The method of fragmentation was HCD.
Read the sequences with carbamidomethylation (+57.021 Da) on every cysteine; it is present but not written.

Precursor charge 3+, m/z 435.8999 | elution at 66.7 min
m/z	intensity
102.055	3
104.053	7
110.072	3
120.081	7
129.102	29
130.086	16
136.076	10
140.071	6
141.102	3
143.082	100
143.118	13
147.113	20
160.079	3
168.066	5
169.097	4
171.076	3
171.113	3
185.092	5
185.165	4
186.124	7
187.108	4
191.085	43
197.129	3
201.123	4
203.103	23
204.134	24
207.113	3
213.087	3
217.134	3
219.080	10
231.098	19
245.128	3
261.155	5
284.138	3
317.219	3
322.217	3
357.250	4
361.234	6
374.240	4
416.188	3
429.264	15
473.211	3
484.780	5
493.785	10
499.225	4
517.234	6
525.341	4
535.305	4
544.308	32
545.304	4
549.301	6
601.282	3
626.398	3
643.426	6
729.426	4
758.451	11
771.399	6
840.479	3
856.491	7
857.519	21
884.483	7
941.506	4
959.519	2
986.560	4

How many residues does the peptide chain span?
Residues: 12.

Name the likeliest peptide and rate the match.
#1 SMTEVDRLGIGK, confident, 99%

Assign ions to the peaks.
* 102.055 = Imm-E
* 104.053 = Imm-M
* 129.102 = y1-H2O
* 130.086 = y1-NH3
* 143.118 = internal LG-CO
* 147.113 = y1
* 171.113 = internal LG
* 186.124 = y2-H2O
* 187.108 = y2-NH3
* 191.085 = a2
* 203.103 = internal TE-CO
* 204.134 = y2
* 213.087 = internal TE-H2O
* 219.080 = b2
* 231.098 = internal TE
* 317.219 = y3
* 322.217 = y6++
* 374.240 = y4
* 429.264 = y8++
* 484.780 = y9-H2O++
* 493.785 = y9++
* 535.305 = y10-H2O++
* 544.308 = y10++
* 626.398 = y6-NH3
* 643.426 = y6
* 758.451 = y7
* 857.519 = y8
* 986.560 = y9

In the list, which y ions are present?
y1, y2, y3, y4, y6, y7, y8, y9 and y10.